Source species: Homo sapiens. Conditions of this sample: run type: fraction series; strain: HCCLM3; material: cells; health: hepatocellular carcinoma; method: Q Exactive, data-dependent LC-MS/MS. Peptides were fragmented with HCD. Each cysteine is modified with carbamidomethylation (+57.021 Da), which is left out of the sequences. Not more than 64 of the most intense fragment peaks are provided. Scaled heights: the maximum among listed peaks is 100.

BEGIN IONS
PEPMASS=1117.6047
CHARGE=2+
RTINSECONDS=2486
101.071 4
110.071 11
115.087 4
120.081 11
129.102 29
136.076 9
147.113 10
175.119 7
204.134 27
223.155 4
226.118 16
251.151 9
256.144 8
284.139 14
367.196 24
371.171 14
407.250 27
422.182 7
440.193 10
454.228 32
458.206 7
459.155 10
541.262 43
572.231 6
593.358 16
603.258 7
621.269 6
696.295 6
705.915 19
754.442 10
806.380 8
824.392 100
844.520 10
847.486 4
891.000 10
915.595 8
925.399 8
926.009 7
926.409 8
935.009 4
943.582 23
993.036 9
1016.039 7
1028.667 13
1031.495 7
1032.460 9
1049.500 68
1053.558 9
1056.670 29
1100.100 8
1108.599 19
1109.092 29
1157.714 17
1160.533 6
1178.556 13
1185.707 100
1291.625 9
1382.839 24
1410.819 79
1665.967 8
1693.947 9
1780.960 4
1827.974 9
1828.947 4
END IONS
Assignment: HLRPGGILVLEPQPWSSYGK (confidence 99%)
Theoretical neutral mass: 2233.2008 Da; Backbone bonds with an ion: 13 of 19; Protein: 7SK snRNA methylphosphate capping enzyme (MEPCE, Q7L2J0); Position in protein: 606-625; Species: Homo sapiens; Neutral mass: 2233.195 Da
Matched peaks:
* 1185.71 = b11
* 824.39 = y7
* 1410.82 = b13
* 1049.50 = y9
* 541.26 = y5
* 454.23 = y4
* 1056.67 = b10
* 129.10 = y1-H2O
* 1109.09 = precursor-NH3^2
* 407.25 = b3
* 204.13 = y2
* 367.20 = y3
* 943.58 = b9
* 705.92 = b13^2
* 1108.60 = precursor-H2O^2
* 1157.71 = a11
* 226.12 = PQ internal
* 593.36 = b11^2
* 371.17 = PWS internal
* 284.14 = PW internal
* 1028.67 = a10
* 1178.56 = y10
* 110.07 = imm. H
* 147.11 = y1
* 891.00 = b16^2
* 844.52 = b8
* 754.44 = b14^2
* 1032.46 = y9-NH3
* 1291.63 = y11
* 136.08 = imm. Y
* 1693.95 = b15
* 1827.97 = y17
* 251.15 = b2
* 806.38 = y7-H2O
* 256.14 = PW-CO internal
* 1665.97 = a15
* 1016.04 = b18^2
* 1031.50 = y9-H2O
* 926.01 = b17-NH3^2
* 458.21 = PWSS internal
* 621.27 = PWSSY internal
* 1160.53 = y10-H2O
* 847.49 = b15^2
* 1780.96 = b16
* 101.07 = imm. Q
* 223.16 = a2